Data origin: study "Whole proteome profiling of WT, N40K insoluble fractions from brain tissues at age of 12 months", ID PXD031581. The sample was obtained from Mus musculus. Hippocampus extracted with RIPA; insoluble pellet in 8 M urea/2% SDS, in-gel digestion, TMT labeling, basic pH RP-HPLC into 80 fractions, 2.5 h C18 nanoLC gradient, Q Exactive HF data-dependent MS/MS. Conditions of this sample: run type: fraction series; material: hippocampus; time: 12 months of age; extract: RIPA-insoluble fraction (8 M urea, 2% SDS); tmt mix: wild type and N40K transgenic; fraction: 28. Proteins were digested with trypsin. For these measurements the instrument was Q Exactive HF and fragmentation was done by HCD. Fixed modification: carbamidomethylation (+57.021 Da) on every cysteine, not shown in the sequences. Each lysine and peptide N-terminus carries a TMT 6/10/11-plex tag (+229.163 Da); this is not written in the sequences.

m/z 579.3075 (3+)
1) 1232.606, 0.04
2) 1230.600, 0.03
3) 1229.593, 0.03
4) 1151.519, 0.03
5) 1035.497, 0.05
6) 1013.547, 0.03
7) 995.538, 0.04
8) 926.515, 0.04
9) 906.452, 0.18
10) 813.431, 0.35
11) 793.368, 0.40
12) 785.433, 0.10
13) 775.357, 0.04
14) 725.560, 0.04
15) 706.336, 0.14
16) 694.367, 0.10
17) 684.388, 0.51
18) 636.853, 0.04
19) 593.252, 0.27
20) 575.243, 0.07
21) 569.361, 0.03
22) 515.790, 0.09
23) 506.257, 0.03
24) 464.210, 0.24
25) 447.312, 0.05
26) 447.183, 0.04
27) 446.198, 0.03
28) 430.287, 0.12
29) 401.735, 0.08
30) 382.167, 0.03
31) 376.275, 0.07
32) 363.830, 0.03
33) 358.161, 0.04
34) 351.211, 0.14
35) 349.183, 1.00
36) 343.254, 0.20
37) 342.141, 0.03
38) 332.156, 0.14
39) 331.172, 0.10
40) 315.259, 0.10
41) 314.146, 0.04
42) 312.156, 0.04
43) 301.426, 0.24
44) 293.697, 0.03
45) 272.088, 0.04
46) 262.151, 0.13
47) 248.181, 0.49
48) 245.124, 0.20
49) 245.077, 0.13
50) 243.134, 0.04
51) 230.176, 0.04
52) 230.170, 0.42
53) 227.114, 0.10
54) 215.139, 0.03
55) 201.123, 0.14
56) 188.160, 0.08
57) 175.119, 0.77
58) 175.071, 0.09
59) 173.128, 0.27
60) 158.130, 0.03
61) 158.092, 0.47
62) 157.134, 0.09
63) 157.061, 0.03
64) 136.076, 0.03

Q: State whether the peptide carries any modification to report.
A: No modifications to list.

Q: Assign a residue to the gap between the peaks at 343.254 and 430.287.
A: They sit 87.033 apart, and that matches serine (S) (residue mass 87.032).

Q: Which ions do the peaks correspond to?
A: {"y1 +R": 175.119, "y2 +S": 262.151, "y3 +S": 349.183, "y4 +D": 464.210, "y5 +E": 593.252, "y6 +L": 706.336, "y7 +S": 793.368, "y8 +L": 906.452, "y9 +E": 1035.497, "b1 +I": 343.254, "b2 +S": 430.287, "b3++ +R": 293.697, "b4++ +D": 351.211, "b7++ +ELS": 515.790, "b9++ +LE": 636.853, "b10++ +D": 694.367, "y1-NH3": 158.092, "y2-NH3": 245.124, "y3-H2O": 331.172, "y3-NH3": 332.156, "y4-H2O": 446.198, "y4-NH3": 447.183, "y5-H2O": 575.243, "y7-H2O": 775.357, "b3-NH3": 569.361, "b4-NH3": 684.388, "b5-NH3": 813.431, "b6-NH3": 926.515, "b7-NH3": 1013.547, "a1": 315.259, "int SS-H2O": 157.061, "int LS-CO": 173.128, "int SS": 175.071, "int LS": 201.123, "int EL-CO": 215.139, "int EL": 243.134, "int DE": 245.077, "int DEL": 358.161, "tag ion": 230.170}

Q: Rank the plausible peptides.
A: ISRDELSLEDSSR
Reliability: very strong

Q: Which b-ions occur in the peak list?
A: b1, b2, b3, b4, b7, b9 and b10.

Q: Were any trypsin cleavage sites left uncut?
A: n = 1; after R3.